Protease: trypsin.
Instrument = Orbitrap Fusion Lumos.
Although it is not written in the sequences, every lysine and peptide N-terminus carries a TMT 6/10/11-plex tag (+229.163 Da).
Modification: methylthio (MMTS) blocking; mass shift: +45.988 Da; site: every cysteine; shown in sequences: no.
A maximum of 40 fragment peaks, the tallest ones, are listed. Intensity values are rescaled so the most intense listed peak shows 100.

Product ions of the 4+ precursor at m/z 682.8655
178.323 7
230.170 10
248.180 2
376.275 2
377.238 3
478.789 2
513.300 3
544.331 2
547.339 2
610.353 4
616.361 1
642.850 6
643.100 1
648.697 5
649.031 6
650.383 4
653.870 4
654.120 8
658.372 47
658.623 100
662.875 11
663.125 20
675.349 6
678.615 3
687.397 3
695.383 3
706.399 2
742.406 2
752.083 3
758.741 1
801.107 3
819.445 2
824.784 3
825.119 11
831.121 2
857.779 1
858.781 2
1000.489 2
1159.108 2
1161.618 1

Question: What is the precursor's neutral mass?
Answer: Applying (m/z − 1.00728) × 4 yields 2727.433 Da.

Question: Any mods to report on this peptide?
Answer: Yes, it has phosphorylation on S13.

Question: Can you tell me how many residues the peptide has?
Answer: Residues: 16.

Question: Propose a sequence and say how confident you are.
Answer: FHVEEEGKGKDAS[Phospho]GNK, probability 0.99

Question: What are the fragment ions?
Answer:
230.170	tag ion
376.275	y1
377.238	b1
544.331	internal-EGK
547.339	y3
610.353	b10(3+)
616.361	y4-H3PO4
648.697	b11(3+)
649.031	b11(3+) isotope
658.372	p-H3PO4(4+)
658.623	p-H3PO4(4+) isotope
678.615	p-NH3(4+)
687.397	y5-H3PO4
742.406	b4
1000.489	b6

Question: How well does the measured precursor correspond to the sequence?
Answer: Theoretical m/z = 682.8674, thus error = -2.8 ppm.

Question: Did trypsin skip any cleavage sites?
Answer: Missed cleavage count: 2; located after K8 and K10.

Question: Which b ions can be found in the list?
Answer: b1, b4, b6, b10 and b11.

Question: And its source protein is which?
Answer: Phosphoglycerate kinase 1 (Pgk1, P09411), residues 124 to 139.